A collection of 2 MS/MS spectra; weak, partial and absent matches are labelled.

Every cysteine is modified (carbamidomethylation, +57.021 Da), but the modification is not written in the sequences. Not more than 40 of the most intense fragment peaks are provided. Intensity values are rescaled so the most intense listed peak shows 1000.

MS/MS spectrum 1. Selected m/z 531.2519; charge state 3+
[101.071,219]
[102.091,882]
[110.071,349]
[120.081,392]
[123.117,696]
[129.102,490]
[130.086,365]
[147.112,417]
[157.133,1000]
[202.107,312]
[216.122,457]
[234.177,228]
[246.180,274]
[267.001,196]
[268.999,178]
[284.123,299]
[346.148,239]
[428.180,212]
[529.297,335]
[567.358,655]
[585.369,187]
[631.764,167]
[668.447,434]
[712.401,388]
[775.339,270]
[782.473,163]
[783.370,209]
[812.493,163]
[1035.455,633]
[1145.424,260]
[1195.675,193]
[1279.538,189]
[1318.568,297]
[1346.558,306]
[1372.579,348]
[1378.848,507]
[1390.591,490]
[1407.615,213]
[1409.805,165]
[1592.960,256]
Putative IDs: unknown

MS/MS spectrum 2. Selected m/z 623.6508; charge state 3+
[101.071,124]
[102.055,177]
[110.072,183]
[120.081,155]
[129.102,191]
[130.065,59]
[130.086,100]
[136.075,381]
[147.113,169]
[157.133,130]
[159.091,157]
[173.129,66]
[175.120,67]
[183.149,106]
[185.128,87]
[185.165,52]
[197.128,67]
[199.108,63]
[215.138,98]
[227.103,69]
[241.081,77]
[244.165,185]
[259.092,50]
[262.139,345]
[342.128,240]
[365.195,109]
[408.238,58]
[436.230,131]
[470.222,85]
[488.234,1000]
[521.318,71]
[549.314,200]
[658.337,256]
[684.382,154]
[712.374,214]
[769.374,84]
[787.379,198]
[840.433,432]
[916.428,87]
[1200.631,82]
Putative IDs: not identified

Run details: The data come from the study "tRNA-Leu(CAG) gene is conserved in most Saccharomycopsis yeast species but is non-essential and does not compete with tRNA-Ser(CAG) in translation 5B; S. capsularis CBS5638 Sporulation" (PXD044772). Derived from Saccharomycopsis capsularis. Digestion was done with trypsin. The measurements were made on Q Exactive. The peak lists were processed by MaxQuant, which moves fragments of known charge to their 1+ m/z.